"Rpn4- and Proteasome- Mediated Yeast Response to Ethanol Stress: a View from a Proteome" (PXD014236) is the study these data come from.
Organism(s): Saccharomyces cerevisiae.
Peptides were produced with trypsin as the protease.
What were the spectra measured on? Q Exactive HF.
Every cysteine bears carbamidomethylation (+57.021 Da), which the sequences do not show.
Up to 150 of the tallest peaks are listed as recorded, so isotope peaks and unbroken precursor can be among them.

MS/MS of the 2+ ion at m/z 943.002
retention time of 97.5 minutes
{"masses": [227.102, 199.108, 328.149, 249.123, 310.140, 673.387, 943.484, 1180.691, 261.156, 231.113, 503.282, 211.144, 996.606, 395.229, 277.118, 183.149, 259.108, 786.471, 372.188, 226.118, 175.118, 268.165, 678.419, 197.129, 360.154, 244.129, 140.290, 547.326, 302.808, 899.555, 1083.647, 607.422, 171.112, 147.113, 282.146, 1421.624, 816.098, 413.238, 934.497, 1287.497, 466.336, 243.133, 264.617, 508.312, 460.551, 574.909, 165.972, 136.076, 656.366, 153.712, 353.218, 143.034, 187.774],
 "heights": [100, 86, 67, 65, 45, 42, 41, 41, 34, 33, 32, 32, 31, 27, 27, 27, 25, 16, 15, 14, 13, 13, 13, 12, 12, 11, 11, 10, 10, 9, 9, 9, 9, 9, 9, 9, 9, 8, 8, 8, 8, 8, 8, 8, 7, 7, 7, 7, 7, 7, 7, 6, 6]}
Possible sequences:
1) EFTPETPSPLIGILENK	99%
Mods: none; Chemical formula: C86H137N19O28; Calculated mass: 1883.9880 Da; Bonds covered: 10 of 16; From protein: ATP-dependent 6-phosphofructokinase subunit alpha (PFK1, P16861); Protein positions: 516-532; Precursor neutral mass: 1883.989 Da
Annotated peaks:
  147.113 y1
  244.129 y2-NH3
  249.123 a2
  259.108 b2-H2O
  261.156 y2
  277.118 b2
  282.146 int. PSP
  310.140 int. TPE-H2O
  328.149 int. TPE
  360.154 b3-H2O
  372.188 y3-H2O
  395.229 int. PSPL
  413.238 int. GILE
  503.282 y4
  508.312 int. PSPLI
  656.366 y6-NH3
  673.387 y6
  786.471 y7
  899.555 y8
  996.606 y9
  1083.647 y10
  1180.691 y11